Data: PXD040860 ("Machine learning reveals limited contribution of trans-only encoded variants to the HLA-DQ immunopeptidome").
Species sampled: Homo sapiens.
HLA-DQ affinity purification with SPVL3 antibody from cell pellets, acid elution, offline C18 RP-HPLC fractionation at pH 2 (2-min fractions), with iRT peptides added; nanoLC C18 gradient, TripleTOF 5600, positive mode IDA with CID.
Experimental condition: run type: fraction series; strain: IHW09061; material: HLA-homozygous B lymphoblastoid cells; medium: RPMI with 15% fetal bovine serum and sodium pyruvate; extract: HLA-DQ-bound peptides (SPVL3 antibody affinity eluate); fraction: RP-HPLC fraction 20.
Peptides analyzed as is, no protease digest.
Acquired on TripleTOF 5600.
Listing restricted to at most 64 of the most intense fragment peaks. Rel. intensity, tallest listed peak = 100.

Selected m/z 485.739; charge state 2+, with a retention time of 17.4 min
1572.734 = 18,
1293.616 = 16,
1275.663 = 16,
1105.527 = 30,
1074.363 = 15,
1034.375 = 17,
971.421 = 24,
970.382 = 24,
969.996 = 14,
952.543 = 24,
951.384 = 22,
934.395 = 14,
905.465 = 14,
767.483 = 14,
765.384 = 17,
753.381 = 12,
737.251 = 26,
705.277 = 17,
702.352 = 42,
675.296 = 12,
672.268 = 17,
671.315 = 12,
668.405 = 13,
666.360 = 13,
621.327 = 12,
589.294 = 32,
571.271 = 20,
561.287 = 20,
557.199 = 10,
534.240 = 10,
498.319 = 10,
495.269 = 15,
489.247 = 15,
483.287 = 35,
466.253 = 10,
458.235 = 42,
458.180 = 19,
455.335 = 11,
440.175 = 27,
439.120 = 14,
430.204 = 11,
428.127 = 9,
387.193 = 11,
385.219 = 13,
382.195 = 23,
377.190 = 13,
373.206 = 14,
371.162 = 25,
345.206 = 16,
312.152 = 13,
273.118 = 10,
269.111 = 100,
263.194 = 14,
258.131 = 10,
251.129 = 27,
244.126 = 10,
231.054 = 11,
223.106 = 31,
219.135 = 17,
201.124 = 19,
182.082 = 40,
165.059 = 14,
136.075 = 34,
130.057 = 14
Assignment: M(ox)DRGLISY (prob. 70%); alternatively SESTAIISY (prob. 10%)
The evidence is split between these peptides.
Precursor neutral mass: 969.463 Da
Explained peaks, assuming the first:
* 136.075 = Y immonium
* 182.082 = y1
* 269.111 = y2
* 382.195 = y3
* 458.180 = b4-H2O
* 495.269 = y4
* 571.271 = b5-H2O
* 589.294 = b5
* 702.352 = b6